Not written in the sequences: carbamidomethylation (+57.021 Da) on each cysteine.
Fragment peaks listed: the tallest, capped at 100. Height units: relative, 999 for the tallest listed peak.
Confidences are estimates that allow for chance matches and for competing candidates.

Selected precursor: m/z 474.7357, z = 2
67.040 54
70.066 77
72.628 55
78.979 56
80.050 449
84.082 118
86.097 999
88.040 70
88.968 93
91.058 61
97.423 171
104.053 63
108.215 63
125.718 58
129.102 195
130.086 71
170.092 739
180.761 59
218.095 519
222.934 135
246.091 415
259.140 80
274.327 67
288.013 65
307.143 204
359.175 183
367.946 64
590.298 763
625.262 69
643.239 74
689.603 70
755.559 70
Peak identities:
70.066 → immonium P
84.082 → immonium K-NH3
86.097 → immonium L/I
104.053 → immonium M
129.102 → y1-H2O
130.086 → y1-NH3
218.095 → a2
246.091 → b2
307.143 → y2
359.175 → b3
590.298 → y5
Likeliest peptide: NMLPSVCK [0.90]
Mods: only the fixed ones
Molecular formula: C39H69N11O12S2
Calculated mass: 947.4569 Da
Cleavages seen: 3 of 7
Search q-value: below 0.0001

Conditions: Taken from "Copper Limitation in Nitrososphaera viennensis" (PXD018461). The material is from Nitrososphaera viennensis EN76. The study examines how the soil ammonia-oxidizing archaeon Nitrososphaera viennensis responds to copper limitation induced by the chelator TETA. Transcriptomics compared copper-limited and copper-replete cultures. Proteomics covered only two copper-limited cultures harvested on day 13, with no control proteomes. Sample details: strain: EN76; material: cells; treatment: copper limitation (TETA chelator); time: 13 days; extract: TRIzol protein extract. Digestion protease: trypsin. Instrument for these spectra: Q Exactive Plus. The software merged each recognised isotope cluster into one peak at charge 1.